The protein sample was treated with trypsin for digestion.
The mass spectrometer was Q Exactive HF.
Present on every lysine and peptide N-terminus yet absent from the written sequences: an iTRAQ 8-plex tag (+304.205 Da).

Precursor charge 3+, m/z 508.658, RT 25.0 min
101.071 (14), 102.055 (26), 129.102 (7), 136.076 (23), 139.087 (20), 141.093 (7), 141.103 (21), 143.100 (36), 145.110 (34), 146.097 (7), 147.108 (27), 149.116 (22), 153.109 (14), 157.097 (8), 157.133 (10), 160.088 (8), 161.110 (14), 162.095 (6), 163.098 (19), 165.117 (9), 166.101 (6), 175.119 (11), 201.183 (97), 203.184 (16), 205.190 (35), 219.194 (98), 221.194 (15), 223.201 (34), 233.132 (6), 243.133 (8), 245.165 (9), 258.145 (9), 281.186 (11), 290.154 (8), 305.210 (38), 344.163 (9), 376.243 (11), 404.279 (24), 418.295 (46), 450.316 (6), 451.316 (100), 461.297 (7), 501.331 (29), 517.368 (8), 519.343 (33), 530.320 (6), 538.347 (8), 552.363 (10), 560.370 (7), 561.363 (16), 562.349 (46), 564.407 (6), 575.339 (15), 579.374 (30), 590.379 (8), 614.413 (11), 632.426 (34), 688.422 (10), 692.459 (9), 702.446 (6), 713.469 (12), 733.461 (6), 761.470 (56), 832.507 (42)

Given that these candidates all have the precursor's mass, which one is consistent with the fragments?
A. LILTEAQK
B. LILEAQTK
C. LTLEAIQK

Selected: C, LTLEAIQK. b and y ion matches: 3 for A, 3 for B and 8 for C.

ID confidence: almost certain
Fragment assignments: 101.07 is immonium Q, 102.06 is immonium E, 305.21 is intact tag, 418.30 is b_1, 451.32 is y_1, 501.33 is b_2-H2O, 519.34 is b_2, 561.36 is y_2-H2O, 562.35 is y_2-NH3, 579.37 is y_2, 614.41 is b_3-H2O, 632.43 is b_3, 692.46 is y_3, 761.47 is b_4, 832.51 is b_5